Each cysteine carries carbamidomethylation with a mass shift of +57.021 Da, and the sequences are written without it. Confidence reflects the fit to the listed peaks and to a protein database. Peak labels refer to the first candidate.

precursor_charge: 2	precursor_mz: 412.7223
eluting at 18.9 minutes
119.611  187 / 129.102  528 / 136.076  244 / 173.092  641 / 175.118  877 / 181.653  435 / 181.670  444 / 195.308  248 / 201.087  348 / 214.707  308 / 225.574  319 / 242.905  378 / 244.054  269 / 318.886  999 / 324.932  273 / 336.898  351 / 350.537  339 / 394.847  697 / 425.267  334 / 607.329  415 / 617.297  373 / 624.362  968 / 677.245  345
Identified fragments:
175.118  y1 +R
425.267  y3 +LH
624.362  y5 +AQ
201.087  b2 +AE
607.329  y5-NH3
173.092  a2
Best hit: AEAQLHR (confidence 75%)

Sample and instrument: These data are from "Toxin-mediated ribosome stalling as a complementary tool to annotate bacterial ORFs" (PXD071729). Taxonomy: Mycobacterium tuberculosis H37Rv. The protein sample was treated with trypsin for digestion. Analysis was carried out on Orbitrap Eclipse.